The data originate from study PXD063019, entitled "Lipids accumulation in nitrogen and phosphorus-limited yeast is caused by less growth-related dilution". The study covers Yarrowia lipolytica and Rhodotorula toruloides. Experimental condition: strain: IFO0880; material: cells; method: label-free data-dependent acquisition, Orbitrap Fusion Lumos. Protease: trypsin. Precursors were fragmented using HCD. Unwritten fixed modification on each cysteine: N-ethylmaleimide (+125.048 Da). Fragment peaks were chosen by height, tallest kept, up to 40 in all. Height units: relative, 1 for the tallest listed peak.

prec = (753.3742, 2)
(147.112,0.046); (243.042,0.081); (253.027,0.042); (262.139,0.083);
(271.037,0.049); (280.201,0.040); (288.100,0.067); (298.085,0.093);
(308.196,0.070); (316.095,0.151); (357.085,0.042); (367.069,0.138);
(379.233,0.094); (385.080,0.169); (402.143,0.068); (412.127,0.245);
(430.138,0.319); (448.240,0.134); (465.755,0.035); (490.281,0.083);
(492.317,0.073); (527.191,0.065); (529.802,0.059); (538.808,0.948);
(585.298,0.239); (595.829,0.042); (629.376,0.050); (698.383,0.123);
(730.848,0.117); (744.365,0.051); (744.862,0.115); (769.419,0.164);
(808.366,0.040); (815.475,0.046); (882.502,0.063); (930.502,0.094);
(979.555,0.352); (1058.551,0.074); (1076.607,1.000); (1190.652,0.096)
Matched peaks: 147.112 (y1 +K), 262.139 (y2 +D), 448.240 (y4 +SV), 585.298 (y5 +H), 698.383 (y6 +I), 769.419 (y7 +A), 882.502 (y8 +L), 979.555 (y9 +P), 490.281 (y9(2+)), 1076.607 (y10 +P), 538.808 (y10(2+)), 1190.652 (y11 +N), 595.829 (y11(2+)), 316.095 (b2 +CS), 430.138 (b3 +N), 527.191 (b4 +P), 808.366 (b7 +PLA), 529.802 (y10-18(2+)), 298.085 (b2-18), 412.127 (b3-18), 288.100 (a2), 402.143 (a3), 744.365 (precursor-18(2+)), 744.862 (precursor-17(2+)), 308.196 (int(PPL)), 379.233 (int(PPLA)), 492.317 (int(PPLAI)), 629.376 (int(PPLAIH))
Candidate: CSNPPLAIHSVDK
How sure: almost certain
Monoisotopic mass: 1504.7344 Da; Share of listed intensity explained: 84%; Bond coverage: 10 of 12; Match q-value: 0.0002; Neutral mass: 1504.734 Da; Stretches of unproven order: C1-S2, S10-V11